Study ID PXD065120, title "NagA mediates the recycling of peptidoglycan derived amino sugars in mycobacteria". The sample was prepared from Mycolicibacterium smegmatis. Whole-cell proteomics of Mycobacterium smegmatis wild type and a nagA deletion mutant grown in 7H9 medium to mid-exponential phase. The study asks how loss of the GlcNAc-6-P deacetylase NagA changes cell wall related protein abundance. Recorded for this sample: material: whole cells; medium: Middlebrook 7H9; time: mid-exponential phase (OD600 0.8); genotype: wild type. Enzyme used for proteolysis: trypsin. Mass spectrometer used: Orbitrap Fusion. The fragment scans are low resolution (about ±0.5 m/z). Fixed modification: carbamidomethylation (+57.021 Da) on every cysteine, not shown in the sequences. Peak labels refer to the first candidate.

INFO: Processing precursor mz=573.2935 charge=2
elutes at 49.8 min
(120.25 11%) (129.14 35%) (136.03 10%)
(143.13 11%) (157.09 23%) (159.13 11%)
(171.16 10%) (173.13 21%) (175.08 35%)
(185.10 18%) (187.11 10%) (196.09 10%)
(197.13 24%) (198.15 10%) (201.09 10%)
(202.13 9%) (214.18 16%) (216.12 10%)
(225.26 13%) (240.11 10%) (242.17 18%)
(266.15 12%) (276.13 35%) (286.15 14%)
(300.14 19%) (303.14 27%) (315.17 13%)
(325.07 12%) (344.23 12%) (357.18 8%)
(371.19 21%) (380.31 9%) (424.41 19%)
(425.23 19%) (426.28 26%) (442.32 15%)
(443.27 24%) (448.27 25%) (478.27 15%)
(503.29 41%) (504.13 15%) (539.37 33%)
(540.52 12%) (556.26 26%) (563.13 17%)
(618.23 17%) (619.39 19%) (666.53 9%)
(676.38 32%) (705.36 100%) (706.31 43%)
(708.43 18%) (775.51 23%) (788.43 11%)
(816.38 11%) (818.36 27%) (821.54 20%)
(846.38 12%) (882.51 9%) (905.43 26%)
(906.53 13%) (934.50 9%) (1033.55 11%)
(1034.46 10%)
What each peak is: 175.08 y1, 276.13 y2, 448.27 y4, 563.13 y5, 676.38 y6, 775.51 y7, 846.38 y8, 187.11 b2, 300.14 b3, 371.19 b4, 157.09 y1-H2O, 159.13 a2
Top candidate: ADLAVLDGDTR
Conf.: 90%
Modifications: none
Chemical formula: C47H80N14O19
Mass error: +0.0 ppm
Matched intensity: 22%
Organism: Mycolicibacterium smegmatis
Precursor neutral mass: 1144.572 Da